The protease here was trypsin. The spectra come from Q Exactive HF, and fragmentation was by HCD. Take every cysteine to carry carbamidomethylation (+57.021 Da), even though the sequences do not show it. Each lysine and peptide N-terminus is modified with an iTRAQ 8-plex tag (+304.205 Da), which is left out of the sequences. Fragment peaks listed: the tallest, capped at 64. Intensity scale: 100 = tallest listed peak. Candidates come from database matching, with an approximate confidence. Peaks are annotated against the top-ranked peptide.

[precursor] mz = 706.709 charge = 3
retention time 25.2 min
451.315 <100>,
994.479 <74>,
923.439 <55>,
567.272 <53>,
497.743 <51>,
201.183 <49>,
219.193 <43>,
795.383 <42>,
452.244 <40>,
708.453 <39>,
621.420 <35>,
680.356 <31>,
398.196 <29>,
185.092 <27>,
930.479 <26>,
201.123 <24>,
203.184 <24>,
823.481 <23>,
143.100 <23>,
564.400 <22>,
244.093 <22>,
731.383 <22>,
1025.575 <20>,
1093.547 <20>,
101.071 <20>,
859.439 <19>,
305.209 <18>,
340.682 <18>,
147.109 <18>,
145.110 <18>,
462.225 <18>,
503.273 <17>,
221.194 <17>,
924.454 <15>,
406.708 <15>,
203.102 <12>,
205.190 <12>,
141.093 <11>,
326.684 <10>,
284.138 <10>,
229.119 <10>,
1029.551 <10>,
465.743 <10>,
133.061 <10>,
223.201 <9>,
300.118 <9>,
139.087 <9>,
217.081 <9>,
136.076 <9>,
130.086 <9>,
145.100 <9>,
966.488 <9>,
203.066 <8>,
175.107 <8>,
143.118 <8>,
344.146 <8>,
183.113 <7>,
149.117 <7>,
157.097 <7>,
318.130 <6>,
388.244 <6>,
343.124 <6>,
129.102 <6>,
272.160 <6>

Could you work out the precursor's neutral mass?
With 1.00728 as the proton mass, (m/z − 1.00728) × 3 = 2117.105 Da.

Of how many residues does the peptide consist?
It contains 14 residues.

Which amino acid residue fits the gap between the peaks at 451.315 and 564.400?
Measured gap 113.085 versus residue mass 113.084: a match to leucine or isoleucine (L/I).

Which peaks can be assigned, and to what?
451.315 (y1), 564.400 (y2), 621.420 (y3), 708.453 (y4), 823.481 (y5), 1025.575 (y7), 452.244 (b1), 567.272 (b2), 680.356 (b3), 795.383 (b4), 923.439 (b5), 994.479 (b6), 1093.547 (b7), 503.273 (b2-CH4SO), 731.383 (b4-CH4SO), 859.439 (b5-CH4SO), 930.479 (b6-CH4SO), 1029.551 (b7-CH4SO), 966.488 (a6), 175.107 (int TT-CO), 183.113 (int VT-H2O), 185.092 (int TT-H2O), 201.123 (int VT), 203.066 (int DS), 203.102 (int TT), 217.081 (int TD), 229.119 (int DL), 244.093 (int DQ), 272.160 (int AVT), 300.118 (int TTD-H2O), 318.130 (int TTD), 344.146 (int DLD), 101.071 (Q immonium), 305.209 (whole tag)

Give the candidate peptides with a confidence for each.
M(ox)DLDQAVTTDSGLK
Estimated probability: 99%

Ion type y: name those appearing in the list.
y1, y2, y3, y4, y5 and y7.

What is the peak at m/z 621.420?
mz=621.420; ion=y3; description=the last 3 residues (GLK), charge 1+

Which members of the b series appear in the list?
b1, b2, b3, b4, b5, b6 and b7.